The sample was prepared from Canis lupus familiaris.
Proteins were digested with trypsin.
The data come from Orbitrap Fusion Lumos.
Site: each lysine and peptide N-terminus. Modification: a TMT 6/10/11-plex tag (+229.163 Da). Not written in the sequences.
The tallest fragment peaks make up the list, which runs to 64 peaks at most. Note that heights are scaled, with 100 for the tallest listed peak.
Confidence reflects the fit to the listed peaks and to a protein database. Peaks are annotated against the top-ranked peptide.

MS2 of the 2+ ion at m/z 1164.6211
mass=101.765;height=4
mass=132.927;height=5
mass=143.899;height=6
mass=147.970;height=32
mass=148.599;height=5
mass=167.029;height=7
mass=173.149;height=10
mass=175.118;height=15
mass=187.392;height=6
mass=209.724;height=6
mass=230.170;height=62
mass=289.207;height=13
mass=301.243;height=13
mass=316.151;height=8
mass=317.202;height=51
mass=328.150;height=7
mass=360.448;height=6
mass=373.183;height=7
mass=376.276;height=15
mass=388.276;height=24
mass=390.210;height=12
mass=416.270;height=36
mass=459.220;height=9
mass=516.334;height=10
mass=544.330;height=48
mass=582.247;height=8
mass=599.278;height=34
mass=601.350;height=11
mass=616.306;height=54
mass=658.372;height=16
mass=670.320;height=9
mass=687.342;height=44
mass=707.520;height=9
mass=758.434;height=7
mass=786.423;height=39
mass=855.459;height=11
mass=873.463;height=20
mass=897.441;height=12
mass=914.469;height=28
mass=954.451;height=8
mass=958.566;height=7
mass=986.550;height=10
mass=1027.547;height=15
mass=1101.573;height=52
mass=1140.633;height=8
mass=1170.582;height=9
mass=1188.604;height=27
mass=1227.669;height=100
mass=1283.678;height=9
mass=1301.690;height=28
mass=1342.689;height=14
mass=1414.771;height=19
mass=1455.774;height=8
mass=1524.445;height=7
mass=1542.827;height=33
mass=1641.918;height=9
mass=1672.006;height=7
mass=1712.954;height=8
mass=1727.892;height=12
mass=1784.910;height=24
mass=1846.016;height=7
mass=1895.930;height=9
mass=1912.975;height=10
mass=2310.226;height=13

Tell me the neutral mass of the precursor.
The calculation (m/z − 1.00728) × 2 returns 2327.228 Da.

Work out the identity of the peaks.
1227.669 → y11
230.170 → intact tag
616.306 → y5
1101.573 → b9
317.202 → b1
544.330 → b3
687.342 → y6
786.423 → b6
416.270 → b2
599.278 → y5-17
1542.827 → b13
1301.690 → b11
914.469 → y8
1188.604 → b10
1784.910 → y17
388.276 → a2
873.463 → b7
1414.771 → b12
658.372 → b5
1027.547 → y9
175.118 → y1
1342.689 → y12
289.207 → a1
390.210 → y3
897.441 → y8-17
1727.892 → y16
855.459 → b7-18
601.350 → b4
986.550 → b8
1912.975 → y18
516.334 → a3
1283.678 → b11-18
1895.930 → y18-17
670.320 → y6-17
1170.582 → b10-18
1140.633 → y10
1455.774 → y13
1712.954 → b15
316.151 → int(SLD)
328.150 → int(PET)
758.434 → a6
373.183 → y3-17

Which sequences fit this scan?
{"SVQGGQSLDSLIQVAPETNR": "99%"}

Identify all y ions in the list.
y1, y3, y5, y6, y8, y9, y10, y11, y12, y13, y16, y17 and y18.

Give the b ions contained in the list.
b1, b2, b3, b4, b5, b6, b7, b8, b9, b10, b11, b12, b13 and b15.